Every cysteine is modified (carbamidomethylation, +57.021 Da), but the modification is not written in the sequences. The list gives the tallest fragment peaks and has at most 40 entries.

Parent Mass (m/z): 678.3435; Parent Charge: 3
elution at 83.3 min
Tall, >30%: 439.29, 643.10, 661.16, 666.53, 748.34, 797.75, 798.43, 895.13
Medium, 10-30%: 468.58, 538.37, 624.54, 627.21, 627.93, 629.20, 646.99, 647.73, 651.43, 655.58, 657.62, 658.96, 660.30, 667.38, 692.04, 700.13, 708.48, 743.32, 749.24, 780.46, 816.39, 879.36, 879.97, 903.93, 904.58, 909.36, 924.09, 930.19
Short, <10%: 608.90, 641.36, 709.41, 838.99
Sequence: LINGDPAVTEGEEGLVYTR
Confidence in the match: 90%
Elemental formula: C88H141N23O32
Share of listed intensity explained: 42%
Backbone bonds with an ion: 7 of 18
Order not shown by the fragments: N3-V8, T9-E13, Y17-T18
Peak labels: {"439.29": "y3", "538.37": "y4", "651.43": "y5", "708.48": "y6", "627.21": "y11++", "903.93": "y17++", "780.46": "b8", "692.04": "b14++", "748.34": "b15++", "797.75": "b16++", "930.19": "b18++", "709.41": "y6 13C"}

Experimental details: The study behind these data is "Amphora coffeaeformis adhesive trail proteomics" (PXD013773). Sample origin: Amphora coffeiformis. The study identifies the proteins of the adhesive trails secreted by the gliding fouling diatom Amphora coffeaeformis. Adhesive material was analysed crude or as a gel-filtration-purified high-molecular-weight (HMW) component, either native or deglycosylated with anhydrous HF, by GeLC-MS/MS, with each gel lane cut into slices. Conditions of this sample: material: adhesive trail material. Protein cleavage by trypsin. Fragments were measured at unit resolution, so match them within 0.5 m/z.